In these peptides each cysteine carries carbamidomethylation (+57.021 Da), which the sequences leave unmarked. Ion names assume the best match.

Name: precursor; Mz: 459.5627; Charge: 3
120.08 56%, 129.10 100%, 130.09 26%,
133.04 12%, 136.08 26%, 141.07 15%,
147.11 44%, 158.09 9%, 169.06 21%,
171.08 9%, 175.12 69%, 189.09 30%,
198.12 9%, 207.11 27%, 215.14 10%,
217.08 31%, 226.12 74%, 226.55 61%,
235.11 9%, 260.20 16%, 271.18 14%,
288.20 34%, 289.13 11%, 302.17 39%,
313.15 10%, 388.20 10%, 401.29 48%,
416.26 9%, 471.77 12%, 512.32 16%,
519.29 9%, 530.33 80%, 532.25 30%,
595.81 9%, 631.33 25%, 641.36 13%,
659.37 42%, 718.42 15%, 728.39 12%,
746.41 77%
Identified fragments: {"y1-H2O": 129.10, "y1-NH3": 130.09, "y1": 147.11, "b2-H2O": 169.06, "y2": 260.20, "y7++": 416.26, "y8-H2O++": 471.77, "y4": 519.29, "y10++": 595.81, "y6": 718.42}
Sequence: EGDDELAKQMIK
Chance of being right: 90%
Alternative assignments: none
Mods: none
Monoisotopic mass: 1375.6653 Da
Precursor error: +0.7 ppm
Explained intensity: 22%
Backbone bonds with an ion: 6 of 11
From protein: PLP-dependent aminotransferase family protein (CBS1_01045, A0ABX5QUP2)
Residues: 71-82
Organism: Fervidobacterium changbaicum
Peptide ends: one end was not made by the enzyme
Residues whose order the peaks leave open: E1-G2, D3-E5, A7-K8, Q9-M10

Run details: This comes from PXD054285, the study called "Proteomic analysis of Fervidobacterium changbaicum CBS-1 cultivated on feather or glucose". Sample organism: Fervidobacterium changbaicum. Comparative shotgun proteomics of the thermophilic bacterium Fervidobacterium changbaicum CBS-1 grown anaerobically on chicken feather or glucose as sole carbon source. Cellular proteome and exoproteome were analysed to find enzymes involved in feather keratin degradation. Sample details: strain: CBS-1; genome: CP026721. enzyme=trypsin. Source instrument: Orbitrap Exploris 480.